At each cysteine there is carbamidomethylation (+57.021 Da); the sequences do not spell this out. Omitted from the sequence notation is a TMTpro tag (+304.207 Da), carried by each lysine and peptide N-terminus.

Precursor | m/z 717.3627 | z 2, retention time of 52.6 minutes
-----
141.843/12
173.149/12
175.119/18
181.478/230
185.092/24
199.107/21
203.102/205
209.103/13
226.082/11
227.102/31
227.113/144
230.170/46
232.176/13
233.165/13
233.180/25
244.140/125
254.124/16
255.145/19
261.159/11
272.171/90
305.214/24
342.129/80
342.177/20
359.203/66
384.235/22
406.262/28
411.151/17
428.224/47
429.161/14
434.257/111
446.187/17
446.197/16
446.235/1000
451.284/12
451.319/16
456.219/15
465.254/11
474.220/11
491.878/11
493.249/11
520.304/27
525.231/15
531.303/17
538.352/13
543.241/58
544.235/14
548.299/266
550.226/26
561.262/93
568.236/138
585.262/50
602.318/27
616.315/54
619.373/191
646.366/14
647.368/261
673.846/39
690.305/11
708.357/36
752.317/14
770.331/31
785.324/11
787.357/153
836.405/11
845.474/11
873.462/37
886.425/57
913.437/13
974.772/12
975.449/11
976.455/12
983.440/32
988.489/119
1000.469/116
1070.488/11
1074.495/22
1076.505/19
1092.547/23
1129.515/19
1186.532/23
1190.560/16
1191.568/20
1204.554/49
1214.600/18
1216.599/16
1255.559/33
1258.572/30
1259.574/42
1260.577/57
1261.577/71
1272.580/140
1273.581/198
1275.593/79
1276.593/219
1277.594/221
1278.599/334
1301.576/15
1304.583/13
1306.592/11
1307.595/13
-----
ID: ENVPEDSRPS
Confidence in the match: 99%
Other possibilities: none
Calculated monoisotopic mass: 1432.7119 Da
Mass error: -0.7 ppm
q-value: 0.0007
From protein: Adapter Sh3bgrl (Sh3bgrl, Q9JJU8)
Residues: 51-60
Peptide ends: one end was not made by the enzyme
Residues the ladder does not order: P9-S10
Explained peaks:
m/z 185.092: y2-H2O+
m/z 199.107: PE-CO internal
m/z 203.102: y2+
m/z 227.102: PE internal
m/z 244.140: SR internal
m/z 305.214: intact tag
m/z 342.129: PED internal
m/z 342.177: y3-NH3+
m/z 359.203: y3+
m/z 406.262: a1+
m/z 428.224: y4-H2O+
m/z 429.161: PEDS internal
m/z 434.257: b1+
m/z 446.235: y4+
m/z 456.219: DSRP internal
m/z 520.304: a2+
m/z 544.235: y5-NH3+
m/z 548.299: b2+
m/z 561.262: y5+
m/z 585.262: PEDSR internal
m/z 616.315: b8++
m/z 619.373: a3+
m/z 647.368: b3+
m/z 690.305: y6+
m/z 708.357: parent-H2O++
m/z 770.331: y7-NH3+
m/z 787.357: y7+
m/z 845.474: a5+
m/z 873.462: b5+
m/z 886.425: y8+
m/z 983.440: y9-NH3+
m/z 988.489: b6+
m/z 1000.469: y9+
m/z 1214.600: b8-NH3+

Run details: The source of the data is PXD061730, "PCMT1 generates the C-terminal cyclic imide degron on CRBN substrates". Species in the dataset: Homo sapiens and Mus musculus. Conditions of this sample: run type: fraction series; material: hippocampus; tmt channels: wild type and Crbn knockout mice (4 each); fraction: 4. The peptides come from proteins digested with trypsin. MS2 spectra: HCD, acquired on Orbitrap Eclipse.